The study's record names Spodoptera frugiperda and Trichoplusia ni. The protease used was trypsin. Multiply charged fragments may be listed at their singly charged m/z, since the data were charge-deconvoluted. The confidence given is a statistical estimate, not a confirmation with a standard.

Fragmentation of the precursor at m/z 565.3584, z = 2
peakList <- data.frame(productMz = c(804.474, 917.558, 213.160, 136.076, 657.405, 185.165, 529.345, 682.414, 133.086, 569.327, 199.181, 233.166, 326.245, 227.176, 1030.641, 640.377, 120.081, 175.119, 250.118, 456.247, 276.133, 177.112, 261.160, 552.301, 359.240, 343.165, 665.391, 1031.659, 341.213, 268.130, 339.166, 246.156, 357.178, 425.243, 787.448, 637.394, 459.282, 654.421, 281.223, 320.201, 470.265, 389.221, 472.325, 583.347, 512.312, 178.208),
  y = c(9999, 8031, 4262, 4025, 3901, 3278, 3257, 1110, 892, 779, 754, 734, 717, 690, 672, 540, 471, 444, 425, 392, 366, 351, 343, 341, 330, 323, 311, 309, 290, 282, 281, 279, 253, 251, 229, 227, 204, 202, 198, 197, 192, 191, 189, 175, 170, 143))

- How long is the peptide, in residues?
  10 residues.

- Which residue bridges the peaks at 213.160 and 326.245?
  Between the peaks lies a gap of 113.085, matching leucine or isoleucine (L/I), for which the residue mass is 113.084.

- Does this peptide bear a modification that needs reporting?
  Negative.

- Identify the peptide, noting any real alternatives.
  VLIFQGLLAR
Match confidence: 0.99

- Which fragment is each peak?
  [(804.474, "y7"), (917.558, "y8"), (213.160, "b2"), (657.405, "y6"), (185.165, "a2"), (529.345, "y5"), (199.181, "int LI-CO"), (233.166, "int IF-CO"), (326.245, "b3"), (227.176, "int LI"), (1030.641, "y9"), (640.377, "b6-H2O"), (120.081, "immonium F"), (175.119, "y1"), (276.133, "int FQ"), (261.160, "int IF"), (359.240, "y3"), (246.156, "y2"), (787.448, "y7-NH3"), (459.282, "y8++"), (389.221, "int IFQ"), (472.325, "y4")]

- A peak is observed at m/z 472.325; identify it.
  The peak at m/z 472.325 is the ion y4, which here means the last 4 residues (LLAR), charge 1+.

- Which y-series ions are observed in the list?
  y1, y2, y3, y4, y5, y6, y7, y8 and y9.